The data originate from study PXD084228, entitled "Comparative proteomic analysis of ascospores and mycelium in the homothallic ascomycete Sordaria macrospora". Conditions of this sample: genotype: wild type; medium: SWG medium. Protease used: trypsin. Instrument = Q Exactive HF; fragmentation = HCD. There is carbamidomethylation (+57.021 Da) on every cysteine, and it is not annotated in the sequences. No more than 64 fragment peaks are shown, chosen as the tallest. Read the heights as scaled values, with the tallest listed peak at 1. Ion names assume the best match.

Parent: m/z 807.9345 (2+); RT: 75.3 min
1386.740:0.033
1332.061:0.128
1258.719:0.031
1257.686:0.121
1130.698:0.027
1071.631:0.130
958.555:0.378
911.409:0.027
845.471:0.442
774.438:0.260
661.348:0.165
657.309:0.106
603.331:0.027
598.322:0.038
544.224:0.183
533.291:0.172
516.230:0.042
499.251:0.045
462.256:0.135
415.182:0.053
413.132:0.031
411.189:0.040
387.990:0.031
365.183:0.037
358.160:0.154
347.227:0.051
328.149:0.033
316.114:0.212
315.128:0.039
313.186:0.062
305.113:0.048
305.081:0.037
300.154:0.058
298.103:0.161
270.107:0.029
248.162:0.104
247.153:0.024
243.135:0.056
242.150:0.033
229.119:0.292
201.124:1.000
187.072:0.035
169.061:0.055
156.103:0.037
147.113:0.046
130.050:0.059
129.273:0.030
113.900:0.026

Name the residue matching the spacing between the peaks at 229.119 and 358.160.
The two peaks differ by 129.041; this matches glutamate (E), residue mass 129.043.

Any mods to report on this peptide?
Modifications to report: none.

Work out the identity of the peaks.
[(147.113, "y1"), (169.061, "int. EG-H2O"), (187.072, "int. EG"), (201.124, "a2"), (229.119, "b2"), (242.150, "int. LQ"), (243.135, "int. IE"), (248.162, "y2"), (298.103, "int. EGE-H2O"), (300.154, "int. IEG"), (313.186, "int. ALQ"), (315.128, "int. QAD"), (316.114, "int. EGE"), (347.227, "y3"), (358.160, "b3"), (415.182, "b4"), (462.256, "y4"), (516.230, "a5"), (533.291, "y5"), (544.224, "b5"), (657.309, "b6"), (661.348, "y6"), (774.438, "y7"), (845.471, "y8"), (958.555, "y9"), (1071.631, "y10"), (1257.686, "y12"), (1386.740, "y13")]

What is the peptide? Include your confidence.
#1 DIEGEIIALQADVTK	99%